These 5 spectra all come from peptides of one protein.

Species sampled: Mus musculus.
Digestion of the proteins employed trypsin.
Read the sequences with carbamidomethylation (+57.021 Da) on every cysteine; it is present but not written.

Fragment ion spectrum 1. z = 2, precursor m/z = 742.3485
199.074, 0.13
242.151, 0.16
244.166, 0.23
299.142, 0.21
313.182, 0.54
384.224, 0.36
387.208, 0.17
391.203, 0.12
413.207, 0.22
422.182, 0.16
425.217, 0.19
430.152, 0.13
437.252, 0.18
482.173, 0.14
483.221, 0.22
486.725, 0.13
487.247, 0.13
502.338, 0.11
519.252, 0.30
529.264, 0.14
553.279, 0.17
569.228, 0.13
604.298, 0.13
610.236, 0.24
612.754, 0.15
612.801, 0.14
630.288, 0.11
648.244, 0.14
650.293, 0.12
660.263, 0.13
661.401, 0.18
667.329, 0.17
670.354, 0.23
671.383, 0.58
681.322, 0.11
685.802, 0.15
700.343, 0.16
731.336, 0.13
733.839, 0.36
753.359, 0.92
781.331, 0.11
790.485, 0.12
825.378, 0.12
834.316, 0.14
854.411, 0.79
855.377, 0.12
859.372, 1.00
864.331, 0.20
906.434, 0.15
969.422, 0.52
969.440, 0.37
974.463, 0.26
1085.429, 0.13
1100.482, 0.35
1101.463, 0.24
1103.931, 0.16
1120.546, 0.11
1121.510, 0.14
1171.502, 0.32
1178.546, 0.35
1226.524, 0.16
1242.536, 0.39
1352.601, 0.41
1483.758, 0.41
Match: LQAAMDTSFQM[Oxidation]PK
ID confidence: confident
Close rivals: nothing close
Fragment matches: 244.166 y2 +PK, 391.203 y3 +M[Oxidation], 519.252 y4 +Q, 753.359 y6 +SF, 854.411 y7 +T, 969.440 y8 +D, 1100.482 y9 +M, 1171.502 y10 +A, 1242.536 y11 +A, 685.802 y12^2 +Q, 242.151 b2 +LQ, 313.182 b3 +A, 384.224 b4 +A, 630.288 b6 +MD, 731.336 b7 +T, 1178.546 y11-64, 1352.601 y12-18, 733.839 prec-17^2

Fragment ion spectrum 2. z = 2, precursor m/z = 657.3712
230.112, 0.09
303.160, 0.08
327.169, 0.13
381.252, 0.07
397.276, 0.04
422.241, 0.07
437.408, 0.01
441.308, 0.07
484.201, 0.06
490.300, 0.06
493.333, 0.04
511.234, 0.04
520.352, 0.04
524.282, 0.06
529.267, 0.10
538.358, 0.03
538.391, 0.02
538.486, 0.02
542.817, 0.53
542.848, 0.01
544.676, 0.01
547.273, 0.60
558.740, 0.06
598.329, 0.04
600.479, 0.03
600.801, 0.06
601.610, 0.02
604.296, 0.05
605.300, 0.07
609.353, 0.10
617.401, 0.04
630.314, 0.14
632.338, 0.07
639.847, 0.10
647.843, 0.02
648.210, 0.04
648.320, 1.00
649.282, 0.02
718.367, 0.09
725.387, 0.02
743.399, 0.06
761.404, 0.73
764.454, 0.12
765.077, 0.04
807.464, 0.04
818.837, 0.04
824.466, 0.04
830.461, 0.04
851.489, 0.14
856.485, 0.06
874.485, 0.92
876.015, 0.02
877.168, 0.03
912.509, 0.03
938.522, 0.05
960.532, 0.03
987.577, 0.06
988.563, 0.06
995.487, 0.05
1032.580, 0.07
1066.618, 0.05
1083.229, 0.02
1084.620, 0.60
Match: TQPLLLTPESSK
ID confidence: confident
Close rivals: nothing close
Fragment matches: 547.273 y5, 648.320 y6 +T, 761.404 y7 +L, 874.485 y8 +L, 987.577 y9 +L, 1084.620 y10 +P, 542.817 y10^2, 230.112 b2 +TQ, 327.169 b3 +P, 529.267 y5-18, 630.314 y6-18, 743.399 y7-18, 856.485 y8-18, 1066.618 y10-18, 598.329 y11-17^2, 422.241 b4-18, 441.308 LLLT internal, 538.358 PLLLT internal

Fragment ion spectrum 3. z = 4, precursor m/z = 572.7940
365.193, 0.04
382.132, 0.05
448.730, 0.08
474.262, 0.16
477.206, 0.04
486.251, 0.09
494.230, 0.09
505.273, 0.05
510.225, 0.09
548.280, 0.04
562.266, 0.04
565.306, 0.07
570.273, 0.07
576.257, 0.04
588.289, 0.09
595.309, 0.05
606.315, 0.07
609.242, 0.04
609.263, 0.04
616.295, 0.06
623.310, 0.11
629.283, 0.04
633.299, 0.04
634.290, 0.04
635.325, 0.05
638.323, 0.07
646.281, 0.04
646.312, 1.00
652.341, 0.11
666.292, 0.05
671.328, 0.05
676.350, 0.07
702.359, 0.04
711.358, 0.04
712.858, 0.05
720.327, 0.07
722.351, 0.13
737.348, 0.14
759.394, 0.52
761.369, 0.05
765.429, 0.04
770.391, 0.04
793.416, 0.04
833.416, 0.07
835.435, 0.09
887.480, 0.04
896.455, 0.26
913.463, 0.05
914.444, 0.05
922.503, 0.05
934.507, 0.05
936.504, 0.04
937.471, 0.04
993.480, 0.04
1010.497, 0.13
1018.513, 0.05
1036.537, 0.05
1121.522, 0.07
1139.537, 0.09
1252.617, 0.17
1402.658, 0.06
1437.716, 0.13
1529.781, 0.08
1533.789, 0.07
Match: NLHEDKLSVIENHLGDLEGR
ID confidence: confident
Close rivals: nothing close
Fragment matches: 474.262 y4, 646.312 y6 +GD, 759.394 y7 +L, 896.455 y8 +H, 448.730 y8^2, 1010.497 y9 +N, 1139.537 y10 +E, 570.273 y10^2, 1252.617 y11 +I, 676.350 y12^2 +V, 365.193 b3 +NLH, 494.230 b4 +E, 609.263 b5 +D, 737.348 b6 +K, 937.471 b8 +LS, 1036.537 b9 +V, 1529.781 b13, 548.280 b14^3 +L, 629.283 y6-17, 993.480 y9-17, 1121.522 y10-18, 711.358 y13-17^2, 1533.789 y14-18, 477.206 b4-17, 720.327 b6-17, 833.416 b7-17, 1018.513 b9-18, 382.132 HED internal, 486.251 EDKL internal, 510.225 HEDK internal

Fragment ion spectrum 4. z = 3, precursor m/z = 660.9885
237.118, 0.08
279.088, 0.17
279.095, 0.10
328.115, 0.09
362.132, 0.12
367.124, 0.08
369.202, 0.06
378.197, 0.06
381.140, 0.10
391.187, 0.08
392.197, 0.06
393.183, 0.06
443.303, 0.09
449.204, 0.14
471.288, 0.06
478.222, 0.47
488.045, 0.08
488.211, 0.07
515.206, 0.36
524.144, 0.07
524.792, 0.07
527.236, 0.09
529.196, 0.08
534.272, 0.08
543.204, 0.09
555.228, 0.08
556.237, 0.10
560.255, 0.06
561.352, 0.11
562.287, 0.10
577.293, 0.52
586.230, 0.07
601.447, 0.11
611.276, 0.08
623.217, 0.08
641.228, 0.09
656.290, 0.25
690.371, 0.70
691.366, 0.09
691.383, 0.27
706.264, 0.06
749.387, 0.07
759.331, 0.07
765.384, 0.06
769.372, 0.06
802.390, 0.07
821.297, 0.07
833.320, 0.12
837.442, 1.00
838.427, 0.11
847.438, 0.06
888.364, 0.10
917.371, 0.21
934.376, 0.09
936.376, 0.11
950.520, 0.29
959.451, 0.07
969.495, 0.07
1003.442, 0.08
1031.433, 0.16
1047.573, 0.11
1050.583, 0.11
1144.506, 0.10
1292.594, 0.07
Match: TYDYLYDPLFIVSSER
ID confidence: confident
Close rivals: nothing close
Fragment matches: 391.187 y3 +SER, 478.222 y4 +S, 577.293 y5 +V, 690.371 y6 +I, 837.442 y7 +F, 950.520 y8 +L, 1047.573 y9 +P, 543.204 b4, 656.290 b5 +L, 934.376 b7 +YD, 1031.433 b8 +P, 1144.506 b9 +L, 560.255 y5-17, 362.132 b3-18, 237.118 a2, 515.206 a4, 279.095 YD internal

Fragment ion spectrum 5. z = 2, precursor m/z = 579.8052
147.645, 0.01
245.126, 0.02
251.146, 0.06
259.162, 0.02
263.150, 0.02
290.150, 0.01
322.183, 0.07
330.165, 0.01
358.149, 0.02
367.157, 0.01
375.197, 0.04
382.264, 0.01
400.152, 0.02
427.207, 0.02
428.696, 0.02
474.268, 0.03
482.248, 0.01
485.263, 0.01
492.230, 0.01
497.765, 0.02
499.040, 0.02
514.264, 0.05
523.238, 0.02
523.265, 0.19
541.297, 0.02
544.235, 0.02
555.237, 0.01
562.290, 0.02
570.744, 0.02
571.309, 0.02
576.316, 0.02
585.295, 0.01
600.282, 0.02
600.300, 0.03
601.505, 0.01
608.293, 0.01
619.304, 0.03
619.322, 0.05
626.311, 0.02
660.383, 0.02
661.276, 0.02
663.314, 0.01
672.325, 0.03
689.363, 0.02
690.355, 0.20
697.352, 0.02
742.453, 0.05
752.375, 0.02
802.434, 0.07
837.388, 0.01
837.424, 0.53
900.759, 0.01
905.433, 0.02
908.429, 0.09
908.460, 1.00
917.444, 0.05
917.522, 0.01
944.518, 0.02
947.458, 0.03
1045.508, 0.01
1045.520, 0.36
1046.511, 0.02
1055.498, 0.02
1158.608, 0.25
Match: IHAFAMLAER
ID confidence: confident
Close rivals: nothing close
Fragment matches: 375.197 y3 +AER, 619.322 y5 +ML, 690.355 y6 +A, 837.424 y7 +F, 908.460 y8 +A, 1045.520 y9 +H, 523.265 y9^2, 251.146 b2 +IH, 322.183 b3 +A, 514.264 y9-18^2, 1158.608 prec, 290.150 AFA internal, 427.207 HAFA internal

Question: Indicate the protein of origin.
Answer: Cilia- and flagella-associated protein 91 (Cfap91, Q8BRC6).

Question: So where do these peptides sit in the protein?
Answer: TYDYLYDPLFIVSSER (35-50), LQAAMDTSFQMPK (116-128), TQPLLLTPESSK (167-178), NLHEDKLSVIENHLGDLEGR (554-573), IHAFAMLAER (595-604).

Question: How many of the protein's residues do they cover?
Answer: The peptides cover 71 of the 783 residues, i.e. 9%.